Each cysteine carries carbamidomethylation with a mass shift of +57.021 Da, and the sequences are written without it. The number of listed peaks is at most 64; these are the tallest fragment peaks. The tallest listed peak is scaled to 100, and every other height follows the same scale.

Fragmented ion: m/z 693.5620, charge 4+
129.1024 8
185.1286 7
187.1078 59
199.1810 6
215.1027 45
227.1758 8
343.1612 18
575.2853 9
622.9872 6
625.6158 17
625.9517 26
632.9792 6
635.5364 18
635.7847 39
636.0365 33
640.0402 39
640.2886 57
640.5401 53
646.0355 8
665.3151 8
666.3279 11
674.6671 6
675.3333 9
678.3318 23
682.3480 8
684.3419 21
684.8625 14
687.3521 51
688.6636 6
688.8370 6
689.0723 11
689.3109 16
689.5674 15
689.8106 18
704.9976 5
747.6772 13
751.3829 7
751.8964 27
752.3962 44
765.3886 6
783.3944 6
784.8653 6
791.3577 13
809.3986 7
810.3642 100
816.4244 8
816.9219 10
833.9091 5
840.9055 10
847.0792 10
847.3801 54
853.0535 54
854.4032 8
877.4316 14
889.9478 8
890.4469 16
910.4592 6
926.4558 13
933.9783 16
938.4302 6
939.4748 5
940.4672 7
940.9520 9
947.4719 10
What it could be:
  DVQGMEDSHGVNFPAQSLQHTWCK (confidence 90%)
PTMs: only the fixed ones | Chemical formula: C118H175N35O39S2 | Bond coverage: 5 of 23
Fragment assignments: y(1)-H2O = 129.1024, a(2) = 187.1078, b(2) = 215.1027, b(3) = 343.1612, y(22)^4 = 640.0402, y(22)^4 M+1 = 640.2886, y(22)^4 M+2 = 640.5401, y(11)^2 = 678.3318, precursor-NH3^4 = 689.3109, precursor-NH3^4 M+1 = 689.5674, y(19)^3 = 747.6772, y(20)^3 = 791.3577, y(21)^3 = 810.3642, y(22)^3 = 853.0535

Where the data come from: The sample: run type: standard. Fragmentation was done with HCD. These are synthetic peptides, not a digest.